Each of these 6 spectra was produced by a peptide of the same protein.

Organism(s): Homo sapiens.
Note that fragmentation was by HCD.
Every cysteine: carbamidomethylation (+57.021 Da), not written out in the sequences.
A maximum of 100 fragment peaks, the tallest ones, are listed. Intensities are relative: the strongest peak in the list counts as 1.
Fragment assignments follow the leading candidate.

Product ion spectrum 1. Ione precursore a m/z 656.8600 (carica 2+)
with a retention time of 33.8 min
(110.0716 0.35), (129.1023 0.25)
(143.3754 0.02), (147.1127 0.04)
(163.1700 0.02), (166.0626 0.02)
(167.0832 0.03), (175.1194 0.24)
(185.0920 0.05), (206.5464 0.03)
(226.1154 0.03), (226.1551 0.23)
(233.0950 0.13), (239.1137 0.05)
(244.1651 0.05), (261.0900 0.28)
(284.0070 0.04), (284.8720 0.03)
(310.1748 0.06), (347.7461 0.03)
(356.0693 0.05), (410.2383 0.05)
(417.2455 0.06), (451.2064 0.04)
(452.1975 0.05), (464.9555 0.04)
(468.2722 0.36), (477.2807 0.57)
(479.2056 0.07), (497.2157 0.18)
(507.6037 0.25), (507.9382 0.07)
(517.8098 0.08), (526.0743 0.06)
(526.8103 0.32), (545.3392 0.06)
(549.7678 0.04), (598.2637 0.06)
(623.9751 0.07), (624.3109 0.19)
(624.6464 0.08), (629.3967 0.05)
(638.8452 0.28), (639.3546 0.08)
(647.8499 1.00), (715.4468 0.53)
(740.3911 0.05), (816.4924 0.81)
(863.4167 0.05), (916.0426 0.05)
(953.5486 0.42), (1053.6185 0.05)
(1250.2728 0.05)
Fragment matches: 175.1194 is y1 +R, 417.2455 is y3 +LE, 545.3392 is y4 +K, 715.4468 is y6 +GL, 816.4924 is y7 +T, 953.5486 is y8 +H, 477.2807 is y8++, 526.8103 is y9++ +V, 261.0900 is b2 +EM, 497.2157 is b4 +VH, 598.2637 is b5 +T, 468.2722 is y8-H2O++, 517.8098 is y9-H2O++, 479.2056 is b4-H2O, 233.0950 is a2, 647.8499 is p-H2O++, 239.1137 is int. HT, 110.0716 is imm H
Rank 1: EMVHTGLKLER
Confidence in the match: 0.90

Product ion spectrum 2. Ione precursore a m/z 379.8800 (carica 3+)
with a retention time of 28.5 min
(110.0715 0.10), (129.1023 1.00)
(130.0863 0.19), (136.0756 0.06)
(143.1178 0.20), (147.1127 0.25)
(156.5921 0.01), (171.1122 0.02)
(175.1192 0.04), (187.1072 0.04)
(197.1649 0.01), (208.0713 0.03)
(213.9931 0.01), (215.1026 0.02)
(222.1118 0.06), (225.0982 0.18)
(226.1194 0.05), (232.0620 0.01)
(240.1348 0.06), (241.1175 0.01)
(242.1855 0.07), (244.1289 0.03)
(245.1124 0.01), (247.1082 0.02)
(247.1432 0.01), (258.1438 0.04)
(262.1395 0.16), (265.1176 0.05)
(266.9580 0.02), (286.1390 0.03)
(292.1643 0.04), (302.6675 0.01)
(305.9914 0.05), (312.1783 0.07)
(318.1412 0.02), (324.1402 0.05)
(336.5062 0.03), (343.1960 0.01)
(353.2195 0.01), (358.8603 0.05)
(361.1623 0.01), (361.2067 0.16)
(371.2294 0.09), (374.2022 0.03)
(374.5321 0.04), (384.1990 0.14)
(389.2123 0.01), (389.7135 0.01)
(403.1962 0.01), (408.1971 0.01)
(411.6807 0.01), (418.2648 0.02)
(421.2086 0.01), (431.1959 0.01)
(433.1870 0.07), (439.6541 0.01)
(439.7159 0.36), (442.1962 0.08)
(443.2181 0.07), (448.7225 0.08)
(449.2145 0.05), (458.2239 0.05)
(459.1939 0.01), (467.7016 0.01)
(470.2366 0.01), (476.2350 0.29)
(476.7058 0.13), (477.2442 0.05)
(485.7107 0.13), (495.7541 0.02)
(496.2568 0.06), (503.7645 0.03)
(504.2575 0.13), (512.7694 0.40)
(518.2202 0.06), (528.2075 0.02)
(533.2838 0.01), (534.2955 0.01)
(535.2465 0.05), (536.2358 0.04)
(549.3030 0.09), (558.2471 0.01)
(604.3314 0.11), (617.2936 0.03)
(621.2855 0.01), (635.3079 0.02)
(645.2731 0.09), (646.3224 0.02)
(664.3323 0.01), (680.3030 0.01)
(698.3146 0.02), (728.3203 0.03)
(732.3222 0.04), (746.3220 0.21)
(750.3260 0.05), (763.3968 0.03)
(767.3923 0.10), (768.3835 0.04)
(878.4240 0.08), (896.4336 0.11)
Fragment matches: 147.1127 is y1 +K, 262.1395 is y2 +D, 361.2067 is y3 +V, 476.2350 is y4 +D, 604.3314 is y5 +K, 302.6675 is y5++, 767.3923 is y6 +Y, 384.1990 is y6++, 896.4336 is y7 +E, 448.7225 is y7++, 512.7694 is y8++ +K, 242.1855 is b2 +LK, 371.2294 is b3 +E, 534.2955 is b4 +Y, 389.2123 is b6++ +KD, 496.2568 is b8++ +VD, 129.1023 is y1-H2O, 130.0863 is y1-NH3, 244.1289 is y2-H2O, 245.1124 is y2-NH3, 343.1960 is y3-H2O, 458.2239 is y4-H2O, 878.4240 is y7-H2O, 439.7159 is y7-H2O++, 503.7645 is y8-H2O++, 504.2575 is y8-NH3++, 353.2195 is b3-H2O, 374.2022 is p-NH3+++, 187.1072 is int. DV-CO, 215.1026 is int. DV, 240.1348 is int. KE-H2O, 258.1438 is int. KE, 292.1643 is int. YK, 403.1962 is int. KEY-H2O, 421.2086 is int. KEY, 536.2358 is int. EYKD, 549.3030 is int. KEYK, 136.0756 is imm Y
Rank 1: LKEYKDVDK
Confidence in the match: 0.90

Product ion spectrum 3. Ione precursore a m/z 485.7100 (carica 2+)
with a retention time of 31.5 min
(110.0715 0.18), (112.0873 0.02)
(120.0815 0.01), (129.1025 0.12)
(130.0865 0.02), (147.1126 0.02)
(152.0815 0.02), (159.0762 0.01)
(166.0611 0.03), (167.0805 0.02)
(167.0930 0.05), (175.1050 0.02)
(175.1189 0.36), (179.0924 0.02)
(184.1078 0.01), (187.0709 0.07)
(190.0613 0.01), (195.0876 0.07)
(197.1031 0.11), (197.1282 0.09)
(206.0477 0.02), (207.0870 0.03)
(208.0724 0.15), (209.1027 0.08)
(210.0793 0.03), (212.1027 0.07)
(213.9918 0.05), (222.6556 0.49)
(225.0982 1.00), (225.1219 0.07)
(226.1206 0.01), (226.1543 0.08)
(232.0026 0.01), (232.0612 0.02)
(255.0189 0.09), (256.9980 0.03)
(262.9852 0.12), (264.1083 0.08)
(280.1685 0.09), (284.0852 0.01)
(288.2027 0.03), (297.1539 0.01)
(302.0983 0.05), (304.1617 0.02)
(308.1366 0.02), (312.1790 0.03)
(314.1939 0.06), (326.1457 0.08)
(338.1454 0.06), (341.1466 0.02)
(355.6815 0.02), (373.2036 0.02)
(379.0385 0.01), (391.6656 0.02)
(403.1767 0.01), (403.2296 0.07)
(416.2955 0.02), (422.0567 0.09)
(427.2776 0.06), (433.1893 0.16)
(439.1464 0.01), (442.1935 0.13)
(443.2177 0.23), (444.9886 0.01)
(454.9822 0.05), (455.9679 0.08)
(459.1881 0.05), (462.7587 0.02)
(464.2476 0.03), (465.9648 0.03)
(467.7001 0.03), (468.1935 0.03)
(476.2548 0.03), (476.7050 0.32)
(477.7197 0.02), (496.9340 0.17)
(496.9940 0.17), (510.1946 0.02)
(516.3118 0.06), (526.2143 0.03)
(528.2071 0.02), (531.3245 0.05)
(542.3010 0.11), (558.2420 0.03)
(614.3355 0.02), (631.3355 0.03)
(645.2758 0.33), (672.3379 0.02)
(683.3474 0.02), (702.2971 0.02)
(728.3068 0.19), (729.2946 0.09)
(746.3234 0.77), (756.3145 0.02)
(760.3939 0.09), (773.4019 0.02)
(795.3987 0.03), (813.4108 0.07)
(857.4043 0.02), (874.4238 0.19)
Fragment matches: 175.1189 is y1 +R, 312.1790 is y2 +H, 443.2177 is y3 +M, 558.2420 is y4 +D, 645.2758 is y5 +S, 746.3234 is y6 +T, 442.1935 is y7++ +H, 225.0982 is b2 +SH, 326.1457 is b3 +T, 528.2071 is b5 +SD, 728.3068 is y6-H2O, 729.2946 is y6-NH3, 433.1893 is y7-H2O++, 207.0870 is b2-H2O, 308.1366 is b3-H2O, 510.1946 is b5-H2O, 197.1031 is a2, 476.7050 is p-H2O++, 110.0715 is imm H, 112.0873 is imm R-NH3
Rank 1: SHTSDMHR
Confidence in the match: 0.99

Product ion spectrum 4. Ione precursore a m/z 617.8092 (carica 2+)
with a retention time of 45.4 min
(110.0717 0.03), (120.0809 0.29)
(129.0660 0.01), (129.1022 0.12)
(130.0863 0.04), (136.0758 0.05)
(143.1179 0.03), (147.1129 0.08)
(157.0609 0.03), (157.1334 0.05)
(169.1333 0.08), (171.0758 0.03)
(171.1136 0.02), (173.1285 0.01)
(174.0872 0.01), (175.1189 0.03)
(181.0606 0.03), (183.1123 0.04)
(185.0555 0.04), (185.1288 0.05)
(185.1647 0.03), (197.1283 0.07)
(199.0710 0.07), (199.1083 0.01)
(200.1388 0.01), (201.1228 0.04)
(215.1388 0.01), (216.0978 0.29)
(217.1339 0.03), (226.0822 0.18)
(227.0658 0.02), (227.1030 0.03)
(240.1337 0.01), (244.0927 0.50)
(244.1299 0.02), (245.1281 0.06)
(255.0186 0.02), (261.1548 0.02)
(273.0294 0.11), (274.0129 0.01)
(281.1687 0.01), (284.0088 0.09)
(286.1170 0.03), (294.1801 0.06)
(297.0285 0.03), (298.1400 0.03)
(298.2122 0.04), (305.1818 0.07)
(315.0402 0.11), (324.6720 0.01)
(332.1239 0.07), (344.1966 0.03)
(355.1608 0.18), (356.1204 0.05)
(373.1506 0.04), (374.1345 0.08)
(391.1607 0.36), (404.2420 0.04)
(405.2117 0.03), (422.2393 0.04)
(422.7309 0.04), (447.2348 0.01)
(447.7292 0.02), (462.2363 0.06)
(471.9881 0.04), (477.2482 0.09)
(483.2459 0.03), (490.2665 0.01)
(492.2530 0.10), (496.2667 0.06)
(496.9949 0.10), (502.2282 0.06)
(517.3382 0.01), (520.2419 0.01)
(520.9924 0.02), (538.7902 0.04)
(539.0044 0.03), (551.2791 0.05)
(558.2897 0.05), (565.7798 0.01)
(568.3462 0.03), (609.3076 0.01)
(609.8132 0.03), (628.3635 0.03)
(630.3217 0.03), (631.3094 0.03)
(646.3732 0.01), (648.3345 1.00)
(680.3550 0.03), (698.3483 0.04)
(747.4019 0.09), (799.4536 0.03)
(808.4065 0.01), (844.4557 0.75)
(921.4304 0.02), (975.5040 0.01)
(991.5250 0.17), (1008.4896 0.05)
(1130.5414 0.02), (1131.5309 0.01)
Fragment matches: 147.1129 is y1 +K, 294.1801 is y2 +F, 422.2393 is y3 +Q, 551.2791 is y4 +E, 648.3345 is y5 +P, 324.6720 is y5++, 747.4019 is y6 +V, 844.4557 is y7 +P, 422.7309 is y7++, 991.5250 is y8 +F, 496.2667 is y8++, 244.0927 is b2 +NE, 391.1607 is b3 +F, 129.1022 is y1-H2O, 130.0863 is y1-NH3, 405.2117 is y3-NH3, 630.3217 is y5-H2O, 631.3094 is y5-NH3, 226.0822 is b2-H2O, 227.0658 is b2-NH3, 373.1506 is b3-H2O, 374.1345 is b3-NH3, 216.0978 is a2, 169.1333 is int. PV-CO, 197.1283 is int. PV, 199.1083 is int. PE-CO, 217.1339 is int. FP-CO, 227.1030 is int. PE, 245.1281 is int. FP, 344.1966 is int. FPV, 355.1608 is int. PEQ, 502.2282 is int. PEQF, 698.3483 is int. PVPEQF, 120.0809 is imm F
Rank 1: NEFPVPEQFK
Confidence in the match: 0.99

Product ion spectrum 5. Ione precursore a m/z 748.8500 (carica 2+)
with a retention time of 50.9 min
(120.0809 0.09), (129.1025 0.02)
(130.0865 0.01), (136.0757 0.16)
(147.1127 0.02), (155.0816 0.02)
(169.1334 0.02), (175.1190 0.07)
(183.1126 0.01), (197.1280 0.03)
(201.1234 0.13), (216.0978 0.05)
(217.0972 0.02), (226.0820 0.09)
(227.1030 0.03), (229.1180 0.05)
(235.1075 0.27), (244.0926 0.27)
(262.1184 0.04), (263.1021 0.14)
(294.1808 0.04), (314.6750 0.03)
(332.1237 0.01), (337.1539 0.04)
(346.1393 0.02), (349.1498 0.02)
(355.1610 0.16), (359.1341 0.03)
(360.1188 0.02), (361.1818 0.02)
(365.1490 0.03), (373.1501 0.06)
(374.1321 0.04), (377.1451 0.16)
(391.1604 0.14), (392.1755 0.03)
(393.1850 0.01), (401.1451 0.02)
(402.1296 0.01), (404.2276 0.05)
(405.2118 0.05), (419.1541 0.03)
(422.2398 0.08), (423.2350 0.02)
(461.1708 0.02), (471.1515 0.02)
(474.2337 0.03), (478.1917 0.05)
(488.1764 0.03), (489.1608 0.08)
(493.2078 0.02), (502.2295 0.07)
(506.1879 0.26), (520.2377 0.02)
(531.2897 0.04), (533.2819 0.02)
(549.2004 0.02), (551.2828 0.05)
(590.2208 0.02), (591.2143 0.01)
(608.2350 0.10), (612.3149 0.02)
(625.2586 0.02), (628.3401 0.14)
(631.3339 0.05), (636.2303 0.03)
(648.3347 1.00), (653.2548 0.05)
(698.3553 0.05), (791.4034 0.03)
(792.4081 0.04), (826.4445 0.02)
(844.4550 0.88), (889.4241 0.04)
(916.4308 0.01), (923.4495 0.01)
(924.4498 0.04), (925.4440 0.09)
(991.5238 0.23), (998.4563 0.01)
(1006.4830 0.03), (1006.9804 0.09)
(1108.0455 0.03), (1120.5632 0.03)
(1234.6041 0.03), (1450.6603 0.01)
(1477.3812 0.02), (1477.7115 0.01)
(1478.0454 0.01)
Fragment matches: 147.1127 is y1 +K, 294.1808 is y2 +F, 422.2398 is y3 +Q, 551.2828 is y4 +E, 648.3347 is y5 +P, 844.4550 is y7 +PV, 991.5238 is y8 +F, 1120.5632 is y9 +E, 1234.6041 is y10 +N, 263.1021 is b2 +DF, 377.1451 is b3 +N, 506.1879 is b4 +E, 653.2548 is b5 +F, 129.1025 is y1-H2O, 130.0865 is y1-NH3, 404.2276 is y3-H2O, 405.2118 is y3-NH3, 826.4445 is y7-H2O, 359.1341 is b3-H2O, 360.1188 is b3-NH3, 488.1764 is b4-H2O, 489.1608 is b4-NH3, 636.2303 is b5-NH3, 235.1075 is a2, 349.1498 is a3, 478.1917 is a4, 625.2586 is a5, 169.1334 is int. PV-CO, 197.1280 is int. PV, 216.0978 is int. NE-CO, 226.0820 is int. NE-H2O, 227.1030 is int. PE, 244.0926 is int. NE, 262.1184 is int. FN, 355.1610 is int. PEQ, 373.1501 is int. FNE-H2O, 391.1604 is int. FNE, 502.2295 is int. PEQF, 120.0809 is imm F
Rank 1: DFNEFPVPEQFK
Confidence in the match: 0.90

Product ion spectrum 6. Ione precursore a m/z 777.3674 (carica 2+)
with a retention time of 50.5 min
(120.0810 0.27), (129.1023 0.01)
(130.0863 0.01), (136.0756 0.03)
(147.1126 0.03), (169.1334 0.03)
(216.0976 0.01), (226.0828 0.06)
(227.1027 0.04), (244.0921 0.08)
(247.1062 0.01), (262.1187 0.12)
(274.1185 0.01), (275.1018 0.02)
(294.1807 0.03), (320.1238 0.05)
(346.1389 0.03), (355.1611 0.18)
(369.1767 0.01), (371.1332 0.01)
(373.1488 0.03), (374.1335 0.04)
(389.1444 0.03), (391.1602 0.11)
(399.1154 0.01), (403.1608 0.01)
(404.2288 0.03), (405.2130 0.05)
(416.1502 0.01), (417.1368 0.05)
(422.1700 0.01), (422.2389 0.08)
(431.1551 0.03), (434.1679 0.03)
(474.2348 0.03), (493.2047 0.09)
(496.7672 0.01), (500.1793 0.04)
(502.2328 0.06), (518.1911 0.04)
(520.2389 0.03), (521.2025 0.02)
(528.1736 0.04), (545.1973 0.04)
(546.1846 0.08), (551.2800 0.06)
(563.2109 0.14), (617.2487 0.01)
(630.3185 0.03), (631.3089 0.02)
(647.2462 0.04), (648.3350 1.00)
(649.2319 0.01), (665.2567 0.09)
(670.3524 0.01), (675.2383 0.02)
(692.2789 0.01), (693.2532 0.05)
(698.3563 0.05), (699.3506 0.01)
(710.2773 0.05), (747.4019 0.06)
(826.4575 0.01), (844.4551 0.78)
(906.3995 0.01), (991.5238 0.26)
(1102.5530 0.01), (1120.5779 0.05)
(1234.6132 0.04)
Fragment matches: 147.1126 is y1 +K, 294.1807 is y2 +F, 422.2389 is y3 +Q, 551.2800 is y4 +E, 648.3350 is y5 +P, 747.4019 is y6 +V, 844.4551 is y7 +P, 991.5238 is y8 +F, 1234.6132 is y10 +NE, 320.1238 is b3 +GDF, 434.1679 is b4 +N, 563.2109 is b5 +E, 710.2773 is b6 +F, 906.3995 is b8 +PV, 129.1023 is y1-H2O, 130.0863 is y1-NH3, 404.2288 is y3-H2O, 405.2130 is y3-NH3, 630.3185 is y5-H2O, 631.3089 is y5-NH3, 1102.5530 is y9-H2O, 417.1368 is b4-NH3, 545.1973 is b5-H2O, 546.1846 is b5-NH3, 693.2532 is b6-NH3, 216.0976 is int. NE-CO, 226.0828 is int. NE-H2O, 227.1027 is int. PE, 244.0921 is int. NE, 262.1187 is int. FN, 355.1611 is int. PEQ, 373.1488 is int. FNE-H2O, 391.1602 is int. FNE, 502.2328 is int. PEQF, 120.0810 is imm F
Rank 1: GDFNEFPVPEQFK
Confidence in the match: 0.99

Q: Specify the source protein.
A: Adenylyl cyclase-associated protein 1 (CAP1, Q01518).

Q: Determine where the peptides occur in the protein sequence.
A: SHTSDMHR (22-29), EMVHTGLKLER (74-84), LKEYKDVDK (169-177), GDFNEFPVPEQFK (446-458), DFNEFPVPEQFK (447-458), NEFPVPEQFK (449-458).

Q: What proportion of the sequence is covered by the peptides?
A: Of 475 residues, they cover 41 (9%).